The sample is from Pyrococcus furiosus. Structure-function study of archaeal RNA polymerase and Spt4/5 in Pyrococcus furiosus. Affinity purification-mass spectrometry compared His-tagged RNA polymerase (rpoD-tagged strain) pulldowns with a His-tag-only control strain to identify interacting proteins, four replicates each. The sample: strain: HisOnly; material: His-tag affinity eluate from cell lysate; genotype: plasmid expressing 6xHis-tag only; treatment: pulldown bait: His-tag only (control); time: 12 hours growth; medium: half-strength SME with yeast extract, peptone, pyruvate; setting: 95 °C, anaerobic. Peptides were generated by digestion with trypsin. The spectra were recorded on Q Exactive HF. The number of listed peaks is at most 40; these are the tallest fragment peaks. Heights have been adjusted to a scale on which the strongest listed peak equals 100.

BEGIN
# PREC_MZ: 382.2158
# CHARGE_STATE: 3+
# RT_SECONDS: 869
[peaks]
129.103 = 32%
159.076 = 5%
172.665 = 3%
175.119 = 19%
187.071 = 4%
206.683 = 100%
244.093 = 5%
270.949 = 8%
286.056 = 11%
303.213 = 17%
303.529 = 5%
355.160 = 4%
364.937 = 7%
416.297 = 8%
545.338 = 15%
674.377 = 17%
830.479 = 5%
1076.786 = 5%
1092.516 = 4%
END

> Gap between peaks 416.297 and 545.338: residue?
The match is glutamate (E): gap 129.041, residue mass 129.043.

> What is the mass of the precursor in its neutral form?
It is 1143.626 Da, since (m/z − 1.00728) × 3 gives that value.

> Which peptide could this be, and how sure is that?
1. KGEGVEELKR, 99%

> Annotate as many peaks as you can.
y1+ at 175.12, y2+ at 303.21, y3+ at 416.30, y4+ at 545.34, y5+ at 674.38, y7+ at 830.48, b4-NH3+ at 355.16, internal-GEG at 244.09